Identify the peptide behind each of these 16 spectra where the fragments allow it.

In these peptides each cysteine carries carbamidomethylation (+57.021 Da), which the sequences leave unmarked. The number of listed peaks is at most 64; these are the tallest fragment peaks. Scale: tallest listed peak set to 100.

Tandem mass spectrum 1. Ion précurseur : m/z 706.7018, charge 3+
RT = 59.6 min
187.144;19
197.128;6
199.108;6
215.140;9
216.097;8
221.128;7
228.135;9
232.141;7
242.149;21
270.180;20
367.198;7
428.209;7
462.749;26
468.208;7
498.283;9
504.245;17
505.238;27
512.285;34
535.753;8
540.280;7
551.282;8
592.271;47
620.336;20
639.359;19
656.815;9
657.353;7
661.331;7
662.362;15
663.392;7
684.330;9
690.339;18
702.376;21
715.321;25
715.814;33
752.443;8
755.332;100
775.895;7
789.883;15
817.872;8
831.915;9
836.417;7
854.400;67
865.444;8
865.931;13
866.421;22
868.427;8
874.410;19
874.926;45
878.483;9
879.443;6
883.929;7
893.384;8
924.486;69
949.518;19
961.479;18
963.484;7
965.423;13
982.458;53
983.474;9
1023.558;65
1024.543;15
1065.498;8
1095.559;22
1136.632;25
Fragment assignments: 232.141 -> y2 +GR, 505.238 -> y5 +GSE, 592.271 -> y6 +S, 755.332 -> y7 +Y, 854.400 -> y8 +V, 982.458 -> y9 +Q, 1095.559 -> y10 +L, 216.097 -> b2 +SQ, 540.280 -> b5 +RPA, 639.359 -> b6 +V, 752.443 -> b7 +I, 924.486 -> b9 +GD, 462.749 -> b9 2+, 1023.558 -> b10 +V, 512.285 -> b10 2+, 1136.632 -> b11 +L, 965.423 -> y9-NH3, 865.444 -> y17-NH3 2+, 963.484 -> b19-H2O 2+, 228.135 -> internal QV, 242.149 -> internal LQ, 270.180 -> internal VIG
Possible identities:
#1 SQRPAVIGDVLQVYSGSEGR, probability 0.99
Elemental formula: C90H148N28O31 | Mass error: -1.4 ppm

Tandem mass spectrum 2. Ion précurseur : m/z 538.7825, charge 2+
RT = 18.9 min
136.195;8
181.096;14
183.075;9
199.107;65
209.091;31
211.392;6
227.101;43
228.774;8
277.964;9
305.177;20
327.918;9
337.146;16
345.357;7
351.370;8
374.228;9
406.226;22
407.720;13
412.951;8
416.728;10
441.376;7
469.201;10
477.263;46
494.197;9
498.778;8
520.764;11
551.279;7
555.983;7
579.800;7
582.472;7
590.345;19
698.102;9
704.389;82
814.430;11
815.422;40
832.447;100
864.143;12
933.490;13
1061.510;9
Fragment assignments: 305.177 -> y3 +GTK, 406.226 -> y4 +T, 477.263 -> y5 +A, 590.345 -> y6 +I, 704.389 -> y7 +N, 832.447 -> y8 +Q, 416.728 -> y8 2+, 933.490 -> y9 +T, 814.430 -> y8-H2O, 815.422 -> y8-NH3, 407.720 -> y8-H2O 2+, 227.101 -> b2-H2O, 469.201 -> b4-H2O
Possible identities:
#1 (+42.01)-TTQNIATGTK, probability 0.99
Elemental formula: C44H77N13O18 | Mass error: -0.5 ppm

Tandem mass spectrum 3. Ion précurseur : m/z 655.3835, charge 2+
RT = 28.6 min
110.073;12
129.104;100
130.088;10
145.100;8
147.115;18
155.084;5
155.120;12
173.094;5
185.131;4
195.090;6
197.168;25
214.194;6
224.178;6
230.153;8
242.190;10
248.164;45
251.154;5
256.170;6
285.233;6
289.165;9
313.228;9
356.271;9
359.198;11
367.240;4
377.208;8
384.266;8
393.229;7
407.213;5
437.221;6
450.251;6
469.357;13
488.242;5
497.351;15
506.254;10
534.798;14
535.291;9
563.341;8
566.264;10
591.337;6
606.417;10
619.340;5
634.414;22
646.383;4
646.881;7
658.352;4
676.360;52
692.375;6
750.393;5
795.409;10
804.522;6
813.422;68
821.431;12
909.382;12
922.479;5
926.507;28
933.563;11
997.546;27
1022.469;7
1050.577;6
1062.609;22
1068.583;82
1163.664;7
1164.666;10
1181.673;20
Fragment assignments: 147.115 -> y1 +K, 248.164 -> y2 +T, 377.208 -> y3 +E, 506.254 -> y4 +E, 619.340 -> y5 +L, 676.360 -> y6 +G, 813.422 -> y7 +H, 407.213 -> y7 2+, 926.507 -> y8 +L, 997.546 -> y9 +A, 1068.583 -> y10 +A, 534.798 -> y10 2+, 1181.673 -> y11 +I, 591.337 -> y11 2+, 242.190 -> b2 +KI, 313.228 -> b3 +A, 384.266 -> b4 +A, 497.351 -> b5 +L, 634.414 -> b6 +H, 804.522 -> b8 +GL, 933.563 -> b9 +E, 1062.609 -> b10 +E, 1163.664 -> b11 +T, 129.104 -> y1-H2O, 130.088 -> y1-NH3, 230.153 -> y2-H2O, 359.198 -> y3-H2O, 488.242 -> y4-H2O, 658.352 -> y6-H2O, 795.409 -> y7-H2O, 1050.577 -> y10-H2O, 224.178 -> b2-H2O, 367.240 -> b4-NH3, 214.194 -> a2, 285.233 -> a3, 356.271 -> a4, 469.357 -> a5, 606.417 -> a6, 646.383 -> p-H2O 2+, 646.881 -> p-NH3 2+, 185.131 -> internal IA, 195.090 -> internal HG, 251.154 -> internal LH, 256.170 -> internal IAA, 393.229 -> internal AALH, 437.221 -> internal HGLE, 110.073 -> imm H
Possible identities:
#1 KIAALHGLEETK, probability 0.99
Elemental formula: C58H100N16O18 | Mass error: +9.4 ppm

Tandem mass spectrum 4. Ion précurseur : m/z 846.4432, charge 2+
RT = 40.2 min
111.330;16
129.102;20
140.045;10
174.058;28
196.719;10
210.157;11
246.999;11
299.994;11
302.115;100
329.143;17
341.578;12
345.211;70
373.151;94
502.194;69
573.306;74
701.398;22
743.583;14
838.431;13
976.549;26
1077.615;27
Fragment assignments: 345.211 -> y3 +PTK, 573.306 -> y5 +PM, 701.398 -> y6 +K, 1077.615 -> y9 +TFK, 174.058 -> b1 +(+42.01)-M, 302.115 -> b2 +Q, 373.151 -> b3 +A, 502.194 -> b4 +E, 129.102 -> y1-H2O, 329.143 -> internal QAE
Possible identities:
#1 (+42.01)-MQAEITFKKPMPTK, probability 0.99
Elemental formula: C76H126N18O21S2 | Mass error: -4.0 ppm

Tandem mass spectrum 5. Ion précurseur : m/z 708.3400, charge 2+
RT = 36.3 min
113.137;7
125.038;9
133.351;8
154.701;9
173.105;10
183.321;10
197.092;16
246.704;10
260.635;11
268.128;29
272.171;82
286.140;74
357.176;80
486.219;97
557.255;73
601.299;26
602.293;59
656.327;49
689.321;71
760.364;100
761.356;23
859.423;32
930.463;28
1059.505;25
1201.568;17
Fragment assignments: 272.171 -> y2 +PR, 602.293 -> y6, 689.321 -> y7 +S, 760.364 -> y8 +A, 859.423 -> y9 +V, 930.463 -> y10 +A, 1059.505 -> y11 +E, 1201.568 -> y13 +AA, 601.299 -> y13 2+, 286.140 -> b3 +(+42.01)-ATA, 357.176 -> b4 +A, 486.219 -> b5 +E, 557.255 -> b6 +A, 656.327 -> b7 +V, 197.092 -> b2-H2O, 268.128 -> b3-H2O
Possible identities:
#1 (+42.01)-ATAAEAVASGSGEPR, probability 0.99
Elemental formula: C57H94N18O24 | Mass error: -2.4 ppm

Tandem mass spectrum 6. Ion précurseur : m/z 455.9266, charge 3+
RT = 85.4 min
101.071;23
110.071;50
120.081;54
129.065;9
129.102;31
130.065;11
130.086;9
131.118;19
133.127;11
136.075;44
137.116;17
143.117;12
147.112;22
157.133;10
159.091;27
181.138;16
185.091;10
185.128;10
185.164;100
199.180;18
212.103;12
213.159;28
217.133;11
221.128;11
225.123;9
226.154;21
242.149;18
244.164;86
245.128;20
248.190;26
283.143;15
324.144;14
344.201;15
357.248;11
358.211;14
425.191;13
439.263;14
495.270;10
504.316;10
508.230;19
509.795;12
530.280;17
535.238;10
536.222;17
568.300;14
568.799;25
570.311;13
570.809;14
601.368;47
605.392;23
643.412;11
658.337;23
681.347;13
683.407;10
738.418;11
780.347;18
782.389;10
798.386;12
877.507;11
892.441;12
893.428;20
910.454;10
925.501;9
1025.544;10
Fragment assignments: 147.112 -> y1 +K, 244.164 -> y2 +P, 357.248 -> y3 +L, 504.316 -> y4 +F, 601.368 -> y5 +P, 1025.544 -> y8 +TWH, 213.159 -> b2 +VL, 129.102 -> y1-H2O, 130.086 -> y1-NH3, 226.154 -> y2-H2O, 568.300 -> y9-H2O 2+, 568.799 -> y9-NH3 2+, 185.164 -> a2, 217.133 -> internal PF-CO, 242.149 -> internal LQ, 245.128 -> internal PF, 324.144 -> internal WH, 358.211 -> internal PFL, 425.191 -> internal TWH, 495.270 -> internal HPFL, 101.071 -> imm Q, 110.071 -> imm H, 120.081 -> imm F, 159.091 -> imm W
Possible identities:
#1 VLQTWHPFLPK, probability 0.99
Elemental formula: C68H100N16O14 | Mass error: -1.8 ppm

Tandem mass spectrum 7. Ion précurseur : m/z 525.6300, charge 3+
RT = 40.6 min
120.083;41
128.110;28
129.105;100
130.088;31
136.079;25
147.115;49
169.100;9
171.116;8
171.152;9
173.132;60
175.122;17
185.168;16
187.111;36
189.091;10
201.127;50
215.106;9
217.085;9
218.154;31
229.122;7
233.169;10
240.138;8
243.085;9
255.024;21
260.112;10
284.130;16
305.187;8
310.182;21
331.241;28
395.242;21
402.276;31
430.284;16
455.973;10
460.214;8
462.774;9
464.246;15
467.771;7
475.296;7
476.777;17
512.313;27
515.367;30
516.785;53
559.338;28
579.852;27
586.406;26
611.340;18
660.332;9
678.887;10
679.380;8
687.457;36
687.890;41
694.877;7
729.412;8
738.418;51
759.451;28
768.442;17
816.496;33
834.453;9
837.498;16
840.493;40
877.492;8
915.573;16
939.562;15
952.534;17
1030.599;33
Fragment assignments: 147.115 -> y1 +K, 218.154 -> y2 +A, 331.241 -> y3 +L, 402.276 -> y4 +A, 515.367 -> y5 +L, 586.406 -> y6 +A, 687.457 -> y7 +T, 816.496 -> y8 +Q(+0.98), 915.573 -> y9 +V, 1030.599 -> y10 +D, 579.852 -> y11 2+ +K, 687.890 -> y13 2+ +SE, 738.418 -> y14 2+ +T, 201.127 -> b2 +VT, 660.332 -> b6, 679.380 -> b13 2+, 129.105 -> y1-H2O, 130.088 -> y1-NH3, 678.887 -> y13-H2O 2+, 729.412 -> y14-H2O 2+, 173.132 -> a2, 460.214 -> internal SEKD
Possible identities:
#1 VTSEKDVQ(+0.98)TALALAK, probability 0.90
Elemental formula: C68H119N17O25 | Mass error: +7.5 ppm

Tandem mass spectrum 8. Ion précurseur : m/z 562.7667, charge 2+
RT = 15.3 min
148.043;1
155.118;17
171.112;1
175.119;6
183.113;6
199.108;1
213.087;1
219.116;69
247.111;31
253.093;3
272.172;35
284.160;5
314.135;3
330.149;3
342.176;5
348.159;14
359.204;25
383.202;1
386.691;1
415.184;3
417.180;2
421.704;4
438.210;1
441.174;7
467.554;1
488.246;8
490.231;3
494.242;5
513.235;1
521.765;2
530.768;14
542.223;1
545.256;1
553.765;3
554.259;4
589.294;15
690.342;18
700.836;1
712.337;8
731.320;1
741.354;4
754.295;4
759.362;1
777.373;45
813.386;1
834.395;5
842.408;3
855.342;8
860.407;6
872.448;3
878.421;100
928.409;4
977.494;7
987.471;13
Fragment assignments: 175.119 -> y1 +R, 359.204 -> y3 +PS, 488.246 -> y4 +E, 589.294 -> y5 +T, 690.342 -> y6 +T, 777.373 -> y7 +S, 878.421 -> y8 +T, 977.494 -> y9 +V, 247.111 -> b2 +M(+15.99)V, 348.159 -> b3 +T, 342.176 -> y3-NH3, 759.362 -> y7-H2O, 860.407 -> y8-H2O, 183.113 -> b2-CH4SO, 284.160 -> b3-CH4SO, 330.149 -> b3-H2O, 417.180 -> b4-H2O, 219.116 -> a2, 530.768 -> p-CH4SO 2+, 553.765 -> p-H2O 2+, 314.135 -> internal EPS, 415.184 -> internal TEPS
Possible identities:
#1 M(+15.99)VTSTTEPSR, probability 0.99
Elemental formula: C44H77N13O19S | Mass error: +0.8 ppm

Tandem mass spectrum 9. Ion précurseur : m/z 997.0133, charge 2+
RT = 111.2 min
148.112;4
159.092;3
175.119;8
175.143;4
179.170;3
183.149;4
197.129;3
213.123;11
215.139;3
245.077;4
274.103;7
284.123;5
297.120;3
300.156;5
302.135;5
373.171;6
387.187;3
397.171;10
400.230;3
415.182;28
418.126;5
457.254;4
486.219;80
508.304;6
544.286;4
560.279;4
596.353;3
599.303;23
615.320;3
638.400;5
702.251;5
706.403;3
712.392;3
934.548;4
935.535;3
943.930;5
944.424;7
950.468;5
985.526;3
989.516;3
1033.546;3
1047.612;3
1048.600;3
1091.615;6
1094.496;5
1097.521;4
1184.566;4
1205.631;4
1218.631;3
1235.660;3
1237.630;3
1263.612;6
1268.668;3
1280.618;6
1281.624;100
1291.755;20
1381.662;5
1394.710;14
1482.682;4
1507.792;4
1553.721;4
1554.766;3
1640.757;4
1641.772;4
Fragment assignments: 175.119 -> y1 +R, 400.230 -> y4 +PAG, 457.254 -> y5 +G, 544.286 -> y6 +S, 615.320 -> y7 +A, 950.468 -> y10 +STF, 1184.566 -> y12 +SF, 1281.624 -> y13 +P, 1394.710 -> y14 +L, 1507.792 -> y15 +L, 213.123 -> b2 +(+42.01)-AV, 300.156 -> b3 +S, 415.182 -> b4 +D, 486.219 -> b5 +A, 599.303 -> b6 +L, 712.392 -> b7 +L, 1263.612 -> y13-H2O, 397.171 -> b4-H2O, 387.187 -> a4, 274.103 -> internal SDA, 284.123 -> internal VSD-H2O, 302.135 -> internal VSD, 373.171 -> internal VSDA
Possible identities:
#1 (+42.01)-AVSDALLPSFSTFASGPAGR, probability 0.99
Elemental formula: C89H137N23O29 | Mass error: +8.4 ppm

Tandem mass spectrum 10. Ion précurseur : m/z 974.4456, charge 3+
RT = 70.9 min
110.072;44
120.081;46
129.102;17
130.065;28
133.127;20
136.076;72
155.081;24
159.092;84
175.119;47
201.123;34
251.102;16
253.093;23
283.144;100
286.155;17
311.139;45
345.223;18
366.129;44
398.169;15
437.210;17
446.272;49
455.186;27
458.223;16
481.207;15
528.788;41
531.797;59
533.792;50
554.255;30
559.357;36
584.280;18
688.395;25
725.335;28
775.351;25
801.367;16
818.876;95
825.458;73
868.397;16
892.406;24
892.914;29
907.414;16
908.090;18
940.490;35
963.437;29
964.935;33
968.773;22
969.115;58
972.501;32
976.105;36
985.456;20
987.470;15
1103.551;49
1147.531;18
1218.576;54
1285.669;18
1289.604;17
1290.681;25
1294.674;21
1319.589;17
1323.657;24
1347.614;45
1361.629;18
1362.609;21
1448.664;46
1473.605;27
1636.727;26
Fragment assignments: 175.119 -> y1 +R, 345.223 -> y3 +GL, 446.272 -> y4 +T, 559.357 -> y5 +I, 688.395 -> y6 +E, 825.458 -> y7 +H, 940.490 -> y8 +D, 1103.551 -> y9 +Y, 1218.576 -> y10 +D, 1347.614 -> y11 +E, 1448.664 -> y12 +T, 775.351 -> y13 2+ +T, 1636.727 -> y14 +S, 818.876 -> y14 2+, 892.406 -> y15 2+ +F, 964.935 -> y16-H2O 2+, 968.773 -> p-NH3 3+, 155.081 -> internal GP, 253.093 -> internal DH, 283.144 -> internal YF-CO, 311.139 -> internal YF, 398.169 -> internal YFS, 110.072 -> imm H, 120.081 -> imm F, 136.076 -> imm Y, 892.914 -> y15 2+ isotope, 969.115 -> p-NH3 3+ isotope
Possible identities:
#1 (+42.01)-GKMYGPGGGKYFSTTEDYDHEITGLR, probability 0.90
Elemental formula: C129H189N33O43S | Mass error: -6.4 ppm

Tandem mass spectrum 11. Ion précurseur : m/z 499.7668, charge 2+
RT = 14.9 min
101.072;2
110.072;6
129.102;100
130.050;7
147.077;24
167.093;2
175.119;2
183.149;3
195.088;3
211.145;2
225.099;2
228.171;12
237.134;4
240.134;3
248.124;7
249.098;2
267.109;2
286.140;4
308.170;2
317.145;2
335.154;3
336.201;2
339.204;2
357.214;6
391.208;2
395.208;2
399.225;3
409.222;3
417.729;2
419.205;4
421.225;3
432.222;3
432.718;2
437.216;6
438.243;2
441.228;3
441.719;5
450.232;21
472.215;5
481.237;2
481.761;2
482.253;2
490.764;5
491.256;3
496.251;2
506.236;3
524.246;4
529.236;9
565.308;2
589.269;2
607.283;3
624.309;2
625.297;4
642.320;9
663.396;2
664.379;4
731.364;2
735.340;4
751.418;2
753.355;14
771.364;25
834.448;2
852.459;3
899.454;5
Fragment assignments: 147.077 -> y1 +Q, 248.124 -> y2 +T, 335.154 -> y3 +S, 472.215 -> y4 +H, 529.236 -> y5 +G, 642.320 -> y6 +L, 771.364 -> y7 +E, 899.454 -> y8 +K, 450.232 -> y8 2+, 228.171 -> b2 +VK, 357.214 -> b3 +E, 664.379 -> b6 +LGH, 852.459 -> b8 +ST, 130.050 -> y1-NH3, 317.145 -> y3-H2O, 624.309 -> y6-H2O, 625.297 -> y6-NH3, 753.355 -> y7-H2O, 441.228 -> y8-H2O 2+, 441.719 -> y8-NH3 2+, 211.145 -> b2-NH3, 339.204 -> b3-H2O, 834.448 -> b8-H2O, 417.729 -> b8-H2O 2+, 490.764 -> p-H2O 2+, 491.256 -> p-NH3 2+, 167.093 -> internal GH-CO, 195.088 -> internal GH, 225.099 -> internal HS, 308.170 -> internal LGH, 437.216 -> internal ELGH, 101.072 -> imm Q, 110.072 -> imm H
Possible identities:
#1 VKELGHSTQ, probability 0.99
Elemental formula: C42H71N13O15 | Mass error: -0.2 ppm

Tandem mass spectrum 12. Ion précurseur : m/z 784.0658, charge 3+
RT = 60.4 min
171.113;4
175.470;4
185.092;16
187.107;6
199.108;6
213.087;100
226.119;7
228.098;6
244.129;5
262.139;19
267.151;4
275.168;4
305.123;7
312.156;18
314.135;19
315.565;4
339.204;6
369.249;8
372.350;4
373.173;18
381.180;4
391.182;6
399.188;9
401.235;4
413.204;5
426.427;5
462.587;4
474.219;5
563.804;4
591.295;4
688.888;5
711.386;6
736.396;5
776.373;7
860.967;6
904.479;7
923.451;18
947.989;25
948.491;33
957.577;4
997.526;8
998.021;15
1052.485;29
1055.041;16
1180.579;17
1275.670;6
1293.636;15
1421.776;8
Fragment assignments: 262.139 -> y2 +DK, 391.182 -> y3 +E, 776.373 -> y7, 923.451 -> y8 +F, 1052.485 -> y9 +E, 1180.579 -> y10 +K, 1421.776 -> y12 +KL, 711.386 -> y12 2+, 860.967 -> y15 2+ +ALD, 904.479 -> y16 2+ +S, 947.989 -> y17 2+ +S, 997.526 -> y18 2+ +V, 1055.041 -> y19 2+ +D, 244.129 -> y2-H2O, 373.173 -> y3-H2O, 1275.670 -> y11-H2O, 312.156 -> internal PDV, 399.188 -> internal PDVS, 948.491 -> y17 2+ isotope, 998.021 -> y18 2+ isotope
Possible identities:
#1 (+43.01)-TPDVSSALDKLKEFGNTLEDK, probability 0.99
Elemental formula: C101H164N26O38 | Mass error: +2.4 ppm

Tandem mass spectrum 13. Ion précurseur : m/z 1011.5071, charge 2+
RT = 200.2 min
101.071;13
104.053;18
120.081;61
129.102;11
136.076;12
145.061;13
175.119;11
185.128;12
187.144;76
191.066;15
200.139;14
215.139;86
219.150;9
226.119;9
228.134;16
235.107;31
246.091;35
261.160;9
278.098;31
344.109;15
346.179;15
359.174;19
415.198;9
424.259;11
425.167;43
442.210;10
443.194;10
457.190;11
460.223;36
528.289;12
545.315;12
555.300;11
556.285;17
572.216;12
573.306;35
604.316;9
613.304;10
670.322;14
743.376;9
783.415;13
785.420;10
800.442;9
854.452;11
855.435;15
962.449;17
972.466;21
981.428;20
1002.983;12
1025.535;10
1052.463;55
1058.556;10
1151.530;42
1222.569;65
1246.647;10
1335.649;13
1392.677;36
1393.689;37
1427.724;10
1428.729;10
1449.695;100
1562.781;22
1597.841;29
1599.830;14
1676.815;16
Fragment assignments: 191.066 -> y2 +GD, 278.098 -> y3 +S, 425.167 -> y4 +F, 981.428 -> y9, 1052.463 -> y10 +A, 1151.530 -> y11 +V, 1222.569 -> y12 +A, 1335.649 -> y13 +L, 1392.677 -> y14 +G, 1449.695 -> y15 +G, 1562.781 -> y16 +L, 1676.815 -> y17 +N, 215.139 -> b2 +TL, 346.179 -> b3 +M, 460.223 -> b4 +N, 573.306 -> b5 +L, 1427.724 -> b14, 1597.841 -> b16 +GL, 442.210 -> b4-H2O, 443.194 -> b4-NH3, 555.300 -> b5-H2O, 613.304 -> b6-NH3, 670.322 -> b7-NH3, 187.144 -> a2, 545.315 -> a5, 1002.983 -> p-NH3 2+, 145.061 -> internal SG, 185.128 -> internal LA, 200.139 -> internal NL-CO, 228.134 -> internal NL, 235.107 -> internal FS, 246.091 -> internal MN, 261.160 -> internal LF, 359.174 -> internal LMN, 104.053 -> imm M, 120.081 -> imm F, 1393.689 -> y14 isotope, 1428.729 -> b14 isotope
Possible identities:
#1 TLMNLGGLAVARDDGLFSGD, probability 0.99
Elemental formula: C86H140N24O30S | Mass error: +5.4 ppm

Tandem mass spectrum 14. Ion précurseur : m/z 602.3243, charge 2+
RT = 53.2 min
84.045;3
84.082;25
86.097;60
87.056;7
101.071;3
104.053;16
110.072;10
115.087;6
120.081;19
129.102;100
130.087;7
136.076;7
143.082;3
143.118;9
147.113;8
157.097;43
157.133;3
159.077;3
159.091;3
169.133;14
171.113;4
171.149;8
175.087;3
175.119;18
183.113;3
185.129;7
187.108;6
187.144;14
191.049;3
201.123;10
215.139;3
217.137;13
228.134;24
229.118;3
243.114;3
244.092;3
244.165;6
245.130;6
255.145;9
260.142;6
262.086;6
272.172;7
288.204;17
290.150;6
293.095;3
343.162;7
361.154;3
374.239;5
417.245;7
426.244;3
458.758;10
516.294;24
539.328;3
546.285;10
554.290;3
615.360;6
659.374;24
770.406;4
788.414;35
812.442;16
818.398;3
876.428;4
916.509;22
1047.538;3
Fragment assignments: 175.119 -> y1 +R, 288.204 -> y2 +L, 417.245 -> y3 +E, 546.285 -> y4 +E, 659.374 -> y5 +L, 788.414 -> y6 +E, 916.509 -> y7 +K, 458.758 -> y7 2+, 1047.538 -> y8 +M, 157.097 -> b1 +(+43.01)-L, 770.406 -> y6-H2O, 129.102 -> a1, 260.142 -> a2, 84.045 -> imm E-H2O, 84.082 -> imm K-NH3, 86.097 -> imm L/I, 104.053 -> imm M
Possible identities:
#1 (+43.01)-LMKELEELR, probability 0.65
#2 (+43.01)-LMKELEEIR, probability 0.30

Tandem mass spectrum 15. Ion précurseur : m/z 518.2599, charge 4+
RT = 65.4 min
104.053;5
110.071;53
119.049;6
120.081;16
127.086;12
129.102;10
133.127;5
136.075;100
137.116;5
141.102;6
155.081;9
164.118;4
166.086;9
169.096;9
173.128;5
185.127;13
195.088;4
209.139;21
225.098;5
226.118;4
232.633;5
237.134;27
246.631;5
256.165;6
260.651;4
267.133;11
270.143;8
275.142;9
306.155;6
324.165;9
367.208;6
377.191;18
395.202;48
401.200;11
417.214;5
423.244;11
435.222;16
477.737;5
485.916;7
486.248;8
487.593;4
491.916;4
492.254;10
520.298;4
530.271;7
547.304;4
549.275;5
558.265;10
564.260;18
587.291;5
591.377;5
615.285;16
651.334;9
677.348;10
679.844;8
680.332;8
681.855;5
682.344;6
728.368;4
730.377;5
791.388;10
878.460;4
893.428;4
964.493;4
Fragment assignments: 166.086 -> y1 +F, 267.133 -> y2 +T, 435.222 -> y4 +PA, 964.493 -> y9, 651.334 -> y12 2+ +LSH, 679.844 -> y13 2+ +G, 728.368 -> y14 2+ +P, 485.916 -> y14 3+, 237.134 -> b2 +HV, 324.165 -> b3 +S, 395.202 -> b4 +A, 558.265 -> b5 +Y, 615.285 -> b6 +G, 417.214 -> y4-H2O, 306.155 -> b3-H2O, 377.191 -> b4-H2O, 209.139 -> a2, 367.208 -> a4, 530.271 -> a5, 587.291 -> a6, 127.086 -> internal GP-CO, 141.102 -> internal PA-CO, 155.081 -> internal GP, 169.096 -> internal PA, 195.088 -> internal HG, 225.098 -> internal SH, 270.143 -> internal PAT, 492.254 -> internal PGLSH, 549.275 -> internal PGLSHG, 104.053 -> imm M, 110.071 -> imm H, 120.081 -> imm F, 136.075 -> imm Y, 486.248 -> y14 3+ isotope
Possible identities:
#1 HVSAYGPGLSHGMVNKPATF, probability 0.99
Elemental formula: C93H140N26O26S | Mass error: -2.3 ppm

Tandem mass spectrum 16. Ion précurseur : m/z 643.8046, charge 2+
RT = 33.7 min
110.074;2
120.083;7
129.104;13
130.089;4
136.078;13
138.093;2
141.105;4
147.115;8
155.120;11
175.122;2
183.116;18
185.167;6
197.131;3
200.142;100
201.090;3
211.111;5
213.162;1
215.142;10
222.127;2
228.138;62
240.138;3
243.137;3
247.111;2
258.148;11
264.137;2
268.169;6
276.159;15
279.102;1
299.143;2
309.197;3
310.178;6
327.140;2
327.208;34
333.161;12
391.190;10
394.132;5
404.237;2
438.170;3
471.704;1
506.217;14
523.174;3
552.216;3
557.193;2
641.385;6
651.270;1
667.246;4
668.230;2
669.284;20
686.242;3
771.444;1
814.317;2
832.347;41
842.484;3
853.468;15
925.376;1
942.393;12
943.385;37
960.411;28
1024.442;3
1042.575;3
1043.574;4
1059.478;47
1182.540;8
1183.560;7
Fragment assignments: 147.115 -> y1 +K, 276.159 -> y2 +E, 391.190 -> y3 +D, 506.217 -> y4 +D, 669.284 -> y5 +Y, 832.347 -> y6 +Y, 960.411 -> y7 +Q, 1059.478 -> y8 +V, 228.138 -> b2 +NL, 327.208 -> b3 +V, 129.104 -> y1-H2O, 130.089 -> y1-NH3, 258.148 -> y2-H2O, 651.270 -> y5-H2O, 942.393 -> y7-H2O, 943.385 -> y7-NH3, 471.704 -> y7-H2O 2+, 211.111 -> b2-NH3, 309.197 -> b3-H2O, 310.178 -> b3-NH3, 200.142 -> a2, 185.167 -> internal LV-CO, 213.162 -> internal LV, 279.102 -> internal YD, 299.143 -> internal YY-CO, 327.140 -> internal YY, 394.132 -> internal YDD, 523.174 -> internal YDDE, 557.193 -> internal YYDD, 136.078 -> imm Y
Possible identities:
#1 NLVQYYDDEK, probability 0.99
Elemental formula: C57H83N13O21 | Mass error: +9.3 ppm

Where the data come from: Biological source: Homo sapiens. Ion dissociation was performed by HCD.